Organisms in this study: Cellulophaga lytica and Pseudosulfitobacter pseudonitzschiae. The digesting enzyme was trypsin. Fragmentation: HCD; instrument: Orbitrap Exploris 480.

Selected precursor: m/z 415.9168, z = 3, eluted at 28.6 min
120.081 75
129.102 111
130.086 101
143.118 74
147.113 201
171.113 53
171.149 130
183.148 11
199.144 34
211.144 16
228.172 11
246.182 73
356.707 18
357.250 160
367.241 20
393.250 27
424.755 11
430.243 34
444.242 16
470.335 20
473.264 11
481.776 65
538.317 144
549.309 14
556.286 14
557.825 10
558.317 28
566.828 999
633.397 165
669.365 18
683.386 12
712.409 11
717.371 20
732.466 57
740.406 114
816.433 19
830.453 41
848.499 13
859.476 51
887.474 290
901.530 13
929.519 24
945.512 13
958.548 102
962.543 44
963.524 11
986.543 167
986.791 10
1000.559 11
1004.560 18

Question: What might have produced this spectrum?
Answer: IGLNDRLAFVK
Confidence in the match: 99%
Other candidates: -

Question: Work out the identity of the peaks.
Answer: 120.081 imm(F), 129.102 y1-H2O, 130.086 y1-NH3, 143.118 a2, 147.113 y1, 171.113 b2, 228.172 y2-H2O, 246.182 y2, 367.241 y6^2, 393.250 y3, 424.755 y7^2, 473.264 y8-NH3^2, 481.776 y8^2, 538.317 y9^2, 557.825 y10-H2O^2, 558.317 y10-NH3^2, 566.828 y10^2, 669.365 b6, 848.499 y7, 945.512 y8-NH3, 962.543 y8, 1000.559 b9

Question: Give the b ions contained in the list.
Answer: b2, b6 and b9.

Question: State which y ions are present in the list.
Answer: y1, y2, y3, y6, y7, y8, y9 and y10.

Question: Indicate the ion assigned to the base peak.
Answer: Ion y10^2 is the peak at m/z 566.828: the last 10 residues (GLNDRLAFVK), charge 2+.

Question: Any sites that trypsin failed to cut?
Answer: 1, located after R6.